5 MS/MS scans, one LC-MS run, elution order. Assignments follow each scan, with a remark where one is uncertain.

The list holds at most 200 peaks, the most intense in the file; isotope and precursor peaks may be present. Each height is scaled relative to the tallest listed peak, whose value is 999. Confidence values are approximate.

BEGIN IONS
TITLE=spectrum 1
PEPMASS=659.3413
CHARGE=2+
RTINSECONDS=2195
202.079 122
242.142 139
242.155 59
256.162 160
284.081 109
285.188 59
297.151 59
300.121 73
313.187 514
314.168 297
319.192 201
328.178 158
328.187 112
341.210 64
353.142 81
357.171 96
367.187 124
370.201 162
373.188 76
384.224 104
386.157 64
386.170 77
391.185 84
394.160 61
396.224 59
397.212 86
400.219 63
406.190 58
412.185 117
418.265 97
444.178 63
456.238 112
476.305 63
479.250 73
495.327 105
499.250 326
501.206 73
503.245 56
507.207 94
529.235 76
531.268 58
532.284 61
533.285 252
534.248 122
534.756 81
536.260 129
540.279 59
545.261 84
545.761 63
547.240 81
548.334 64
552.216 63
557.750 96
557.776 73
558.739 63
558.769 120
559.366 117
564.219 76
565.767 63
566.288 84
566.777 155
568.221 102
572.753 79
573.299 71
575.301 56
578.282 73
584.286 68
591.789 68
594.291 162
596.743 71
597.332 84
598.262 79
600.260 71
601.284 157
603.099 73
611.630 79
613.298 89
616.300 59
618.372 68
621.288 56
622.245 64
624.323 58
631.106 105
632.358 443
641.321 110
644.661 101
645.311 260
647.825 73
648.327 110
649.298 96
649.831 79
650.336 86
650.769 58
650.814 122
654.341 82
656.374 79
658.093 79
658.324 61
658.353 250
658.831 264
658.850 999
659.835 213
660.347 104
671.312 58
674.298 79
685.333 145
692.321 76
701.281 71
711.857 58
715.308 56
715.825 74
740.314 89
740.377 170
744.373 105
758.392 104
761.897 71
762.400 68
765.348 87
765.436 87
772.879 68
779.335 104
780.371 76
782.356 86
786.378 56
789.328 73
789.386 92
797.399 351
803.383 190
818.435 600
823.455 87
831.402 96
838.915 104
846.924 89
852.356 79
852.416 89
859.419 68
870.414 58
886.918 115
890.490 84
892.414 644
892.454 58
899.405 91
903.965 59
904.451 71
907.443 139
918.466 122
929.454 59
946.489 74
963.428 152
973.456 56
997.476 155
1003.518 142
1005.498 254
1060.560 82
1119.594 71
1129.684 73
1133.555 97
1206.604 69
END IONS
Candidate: IAEGQWVDVTAK with an M+1 precursor (0.99)
Modified residues: none
Theoretical neutral mass: 1315.6772 Da
What each peak is:
314.168 b3
319.192 y3
418.265 y4
499.250 b5
501.206 internal-EGQW
529.235 internal-QWVD
533.285 y5
557.776 y10-H2O++
566.777 y10++
632.358 y6
649.831 parent-H2O++
650.336 parent-NH3++
685.333 b6
818.435 y7
899.405 b8
929.454 y8-NH3
946.489 y8
1003.518 y9

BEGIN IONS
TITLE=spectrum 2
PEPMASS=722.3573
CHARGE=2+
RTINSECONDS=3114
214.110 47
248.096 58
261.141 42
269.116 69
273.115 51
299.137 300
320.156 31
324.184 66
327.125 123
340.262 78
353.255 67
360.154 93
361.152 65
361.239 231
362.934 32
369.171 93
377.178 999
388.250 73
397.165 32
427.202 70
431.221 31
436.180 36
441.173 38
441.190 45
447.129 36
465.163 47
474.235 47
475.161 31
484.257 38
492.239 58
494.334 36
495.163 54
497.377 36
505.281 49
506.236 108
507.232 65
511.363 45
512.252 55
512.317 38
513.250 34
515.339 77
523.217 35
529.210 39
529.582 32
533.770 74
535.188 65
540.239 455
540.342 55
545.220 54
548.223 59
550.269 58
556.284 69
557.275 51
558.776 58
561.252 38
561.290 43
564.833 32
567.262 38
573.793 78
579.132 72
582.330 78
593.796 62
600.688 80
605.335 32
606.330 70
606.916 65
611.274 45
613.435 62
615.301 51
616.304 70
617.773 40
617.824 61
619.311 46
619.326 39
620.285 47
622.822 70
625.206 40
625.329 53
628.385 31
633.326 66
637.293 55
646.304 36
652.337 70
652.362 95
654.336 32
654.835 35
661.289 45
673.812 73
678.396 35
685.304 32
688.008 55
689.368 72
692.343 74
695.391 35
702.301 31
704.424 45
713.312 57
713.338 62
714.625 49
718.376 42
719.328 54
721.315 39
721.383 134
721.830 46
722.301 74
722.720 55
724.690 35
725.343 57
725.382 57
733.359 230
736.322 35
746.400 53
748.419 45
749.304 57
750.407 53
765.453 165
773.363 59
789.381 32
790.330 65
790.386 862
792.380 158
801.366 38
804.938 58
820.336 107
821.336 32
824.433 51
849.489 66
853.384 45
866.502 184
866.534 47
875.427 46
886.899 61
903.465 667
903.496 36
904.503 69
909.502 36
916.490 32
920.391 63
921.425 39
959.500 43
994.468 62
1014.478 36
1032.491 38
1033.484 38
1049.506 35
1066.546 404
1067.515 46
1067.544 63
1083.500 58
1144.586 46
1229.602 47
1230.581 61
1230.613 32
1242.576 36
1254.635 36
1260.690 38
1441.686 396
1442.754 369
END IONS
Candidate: NVYYIGNLEMAR with an M+1 precursor (0.99)
Modified residues: none
Theoretical neutral mass: 1441.7024 Da
What each peak is:
360.154 b3-NH3
377.178 b3
506.236 y4
523.217 b4-NH3
533.770 y9++
540.239 b4
615.301 y10++
619.326 y5
692.343 b6-H2O
713.338 parent-NH3++
733.359 y6
773.363 y7-NH3
790.386 y7
903.465 y8
1049.506 b9-NH3
1066.546 y9
1067.544 y9 iso1
1229.602 y10
1230.613 y10 iso1

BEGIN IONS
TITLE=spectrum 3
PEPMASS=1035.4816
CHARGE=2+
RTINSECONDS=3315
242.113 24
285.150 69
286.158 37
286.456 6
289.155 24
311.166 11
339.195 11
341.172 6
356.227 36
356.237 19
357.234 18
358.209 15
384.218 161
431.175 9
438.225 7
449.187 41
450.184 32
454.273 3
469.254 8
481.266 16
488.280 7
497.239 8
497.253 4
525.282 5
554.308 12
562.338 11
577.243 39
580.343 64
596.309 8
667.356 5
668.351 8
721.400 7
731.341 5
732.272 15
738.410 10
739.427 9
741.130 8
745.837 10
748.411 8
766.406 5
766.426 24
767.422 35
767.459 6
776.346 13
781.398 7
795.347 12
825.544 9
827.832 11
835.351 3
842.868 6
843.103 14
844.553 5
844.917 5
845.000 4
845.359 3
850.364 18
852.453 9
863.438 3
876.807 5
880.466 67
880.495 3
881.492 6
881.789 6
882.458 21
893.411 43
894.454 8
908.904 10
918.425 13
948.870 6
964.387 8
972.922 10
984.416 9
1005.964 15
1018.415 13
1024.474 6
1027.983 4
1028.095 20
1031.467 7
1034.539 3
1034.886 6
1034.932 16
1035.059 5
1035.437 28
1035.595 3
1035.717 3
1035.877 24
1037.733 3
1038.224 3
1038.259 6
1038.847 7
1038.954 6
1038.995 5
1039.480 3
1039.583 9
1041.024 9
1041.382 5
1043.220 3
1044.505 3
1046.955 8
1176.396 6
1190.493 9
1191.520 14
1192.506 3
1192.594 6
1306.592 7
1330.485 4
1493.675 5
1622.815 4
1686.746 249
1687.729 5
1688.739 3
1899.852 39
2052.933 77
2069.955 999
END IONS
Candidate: AVNVPVWNPENC[Carbamidomethyl]IQC[Carbamidomethyl]NR (0.99)
Modified residues: carbamidomethylation on C12 and carbamidomethylation on C15
Theoretical neutral mass: 2068.9571 Da
What each peak is:
285.150 b3
356.227 a4
357.234 a4 iso1
384.218 b4
449.187 y3
481.266 b5
562.338 b6-H2O
577.243 y4
580.343 b6
748.411 b7-H2O
766.426 b7
795.347 y12++
835.351 y13-NH3++
850.364 y6
863.438 b8-NH3
880.466 b8
893.411 y14++
964.387 y7
1190.493 y9
1686.746 y13
1899.852 y15
2069.955 parent

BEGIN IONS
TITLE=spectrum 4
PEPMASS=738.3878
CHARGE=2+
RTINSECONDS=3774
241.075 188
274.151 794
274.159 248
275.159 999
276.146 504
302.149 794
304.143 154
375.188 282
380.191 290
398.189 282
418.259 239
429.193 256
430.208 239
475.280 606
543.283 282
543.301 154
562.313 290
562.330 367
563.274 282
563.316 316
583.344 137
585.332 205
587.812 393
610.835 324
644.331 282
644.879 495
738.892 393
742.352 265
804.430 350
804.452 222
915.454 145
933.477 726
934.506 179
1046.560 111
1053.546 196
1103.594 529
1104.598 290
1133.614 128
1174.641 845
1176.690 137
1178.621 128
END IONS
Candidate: [Carbamidomethyl]-MIAGLEEISGGTLK (0.70)
What each peak is:
274.159 a2
302.149 b2
418.259 y4
429.193 internal-GLEE
430.208 b4
475.280 y5
543.283 b5
562.313 y6
587.812 y12++
804.452 y8
915.454 y9-H2O
933.477 y9
1046.560 y10
1103.594 y11
1104.598 y11 iso1

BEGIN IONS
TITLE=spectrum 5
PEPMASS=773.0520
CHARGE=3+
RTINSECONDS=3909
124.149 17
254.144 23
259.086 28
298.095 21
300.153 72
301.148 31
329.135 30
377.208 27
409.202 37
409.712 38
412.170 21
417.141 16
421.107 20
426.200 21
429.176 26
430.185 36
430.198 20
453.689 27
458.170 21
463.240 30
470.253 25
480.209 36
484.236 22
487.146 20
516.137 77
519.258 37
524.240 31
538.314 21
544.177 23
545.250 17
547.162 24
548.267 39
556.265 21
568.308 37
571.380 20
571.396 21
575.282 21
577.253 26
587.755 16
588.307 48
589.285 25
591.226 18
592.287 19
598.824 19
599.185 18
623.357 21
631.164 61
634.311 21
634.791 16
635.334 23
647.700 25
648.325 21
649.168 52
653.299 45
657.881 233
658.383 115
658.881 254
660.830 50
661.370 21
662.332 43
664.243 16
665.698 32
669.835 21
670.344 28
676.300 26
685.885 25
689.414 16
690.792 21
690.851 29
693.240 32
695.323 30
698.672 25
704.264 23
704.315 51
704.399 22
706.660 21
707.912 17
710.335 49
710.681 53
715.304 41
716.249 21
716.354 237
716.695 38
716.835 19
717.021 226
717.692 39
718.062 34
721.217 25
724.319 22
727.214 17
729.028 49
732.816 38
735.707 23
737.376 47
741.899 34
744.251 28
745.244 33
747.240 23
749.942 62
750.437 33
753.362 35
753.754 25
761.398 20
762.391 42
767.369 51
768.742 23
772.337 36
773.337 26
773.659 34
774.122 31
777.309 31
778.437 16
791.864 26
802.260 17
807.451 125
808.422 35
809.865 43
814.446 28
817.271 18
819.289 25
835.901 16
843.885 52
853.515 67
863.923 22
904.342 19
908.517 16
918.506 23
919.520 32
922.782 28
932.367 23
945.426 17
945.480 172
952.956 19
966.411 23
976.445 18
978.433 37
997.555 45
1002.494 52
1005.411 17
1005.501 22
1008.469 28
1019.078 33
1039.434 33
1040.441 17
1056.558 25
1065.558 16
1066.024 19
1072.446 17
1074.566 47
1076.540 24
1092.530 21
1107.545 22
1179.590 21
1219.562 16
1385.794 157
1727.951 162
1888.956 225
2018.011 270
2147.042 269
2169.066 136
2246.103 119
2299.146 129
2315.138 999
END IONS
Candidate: AVEEC[Carbamidomethyl]N[Deamidated]DLAPLHNPANLIGIR (0.70)
What each peak is:
300.153 b3
571.396 y5
657.881 y12++
658.383 y12++ iso1
704.264 b6
716.354 y19+++
716.695 y19+++ iso1
724.319 b13-NH3++
732.816 b13++
749.942 y14++
750.437 y14++ iso1
767.369 parent-NH3+++
802.260 b7-NH3
807.451 y15++
819.289 b7
853.515 y8
932.367 b8
1385.794 y13
1888.956 y17
2018.011 y18
2147.042 y19
2246.103 y20

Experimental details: Proteins were cut into peptides with trypsin.